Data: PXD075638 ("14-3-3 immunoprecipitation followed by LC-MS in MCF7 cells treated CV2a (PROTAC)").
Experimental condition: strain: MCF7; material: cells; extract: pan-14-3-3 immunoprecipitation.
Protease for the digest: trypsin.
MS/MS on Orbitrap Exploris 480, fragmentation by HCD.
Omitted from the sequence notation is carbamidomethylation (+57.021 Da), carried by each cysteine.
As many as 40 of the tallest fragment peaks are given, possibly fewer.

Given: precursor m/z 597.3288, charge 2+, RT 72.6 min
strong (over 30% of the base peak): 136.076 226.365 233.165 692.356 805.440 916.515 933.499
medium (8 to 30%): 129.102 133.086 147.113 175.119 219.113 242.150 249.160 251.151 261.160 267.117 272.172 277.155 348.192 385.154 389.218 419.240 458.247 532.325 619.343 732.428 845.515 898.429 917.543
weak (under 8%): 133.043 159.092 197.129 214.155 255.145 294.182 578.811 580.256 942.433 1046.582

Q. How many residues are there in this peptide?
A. 9 residues long.

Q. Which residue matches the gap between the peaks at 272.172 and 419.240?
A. A residue mass of 147.068, that of phenylalanine (F), matches the observed gap of 147.068.

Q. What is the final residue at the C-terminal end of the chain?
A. Arginine, R.

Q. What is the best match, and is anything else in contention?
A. FLQLCIFPR - 99%

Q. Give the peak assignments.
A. 933.499 = y7, 805.440 = y6, 233.165 = a2, 692.356 = y5, 419.240 = y3, 261.160 = b2, 272.172 = y2, 532.325 = y4, 389.218 = b3, 242.150 = internal LQ, 175.119 = y1, 214.155 = internal LQ-CO, 255.145 = y2-NH3, 133.043 = immonium C(cam), 1046.582 = y8

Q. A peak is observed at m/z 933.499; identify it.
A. Peak m/z 933.499 -> y7: the last 7 residues (QLCIFPR), charge 1+.

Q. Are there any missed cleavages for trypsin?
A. Missed cleavages: none.